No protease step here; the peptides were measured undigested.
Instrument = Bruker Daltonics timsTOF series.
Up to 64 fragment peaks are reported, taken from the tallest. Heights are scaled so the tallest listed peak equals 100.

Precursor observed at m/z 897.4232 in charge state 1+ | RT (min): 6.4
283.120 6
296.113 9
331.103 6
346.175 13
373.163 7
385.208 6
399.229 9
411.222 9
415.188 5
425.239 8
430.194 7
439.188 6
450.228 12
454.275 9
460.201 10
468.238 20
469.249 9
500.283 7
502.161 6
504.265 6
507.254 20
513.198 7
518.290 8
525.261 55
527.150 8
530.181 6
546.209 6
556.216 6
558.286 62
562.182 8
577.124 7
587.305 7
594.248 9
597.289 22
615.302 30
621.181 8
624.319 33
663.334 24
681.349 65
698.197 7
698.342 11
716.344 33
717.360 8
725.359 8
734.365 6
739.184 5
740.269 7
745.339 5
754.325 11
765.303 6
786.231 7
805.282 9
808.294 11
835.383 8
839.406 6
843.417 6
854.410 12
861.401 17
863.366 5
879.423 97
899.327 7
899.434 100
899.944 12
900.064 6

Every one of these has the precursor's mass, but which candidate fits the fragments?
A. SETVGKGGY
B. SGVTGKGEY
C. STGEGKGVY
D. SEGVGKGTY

The answer is D. b and y ions with a match: 3 for A, 2 for B, 1 for C and 10 for D.

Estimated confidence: almost certain, 99%
Explained peaks:
y2 283.120
b4 373.163
b5 430.194
y4-H2O 450.228
y4 468.238
y4 13C 469.249
y5-H2O 507.254
y5 525.261
b6 558.286
a7 587.305
b7-H2O 597.289
b7 615.302
y6 624.319
y7-H2O 663.334
y7 681.349
b8-H2O 698.342
b8 716.344
precursor-H2O 879.423